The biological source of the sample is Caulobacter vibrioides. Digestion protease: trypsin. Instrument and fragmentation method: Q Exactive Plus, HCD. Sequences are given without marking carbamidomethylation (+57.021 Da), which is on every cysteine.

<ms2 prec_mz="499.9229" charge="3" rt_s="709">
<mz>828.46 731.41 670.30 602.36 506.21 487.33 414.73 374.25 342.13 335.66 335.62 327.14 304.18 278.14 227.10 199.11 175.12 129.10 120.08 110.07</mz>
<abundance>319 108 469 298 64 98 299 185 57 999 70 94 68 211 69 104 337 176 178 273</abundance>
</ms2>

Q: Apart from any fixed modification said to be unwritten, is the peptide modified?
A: Negative.

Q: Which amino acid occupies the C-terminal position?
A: Arginine (R).

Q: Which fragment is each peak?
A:
175.12 y1 +R
374.25 y3 +AK
487.33 y4 +L
602.36 y5 +D
731.41 y6 +E
828.46 y7 +P
414.73 y7++
304.18 b2 +FR
278.14 b4++ +HN
670.30 b5 +D
335.66 b5++
506.21 b8++ +PED
327.14 b5-NH3++
199.11 internal PE-CO
227.10 internal PE
342.13 internal DPE
110.07 imm(H)
120.08 imm(F)

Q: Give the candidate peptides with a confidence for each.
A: FRHNDPEDLAKR
Chance of being right: 0.99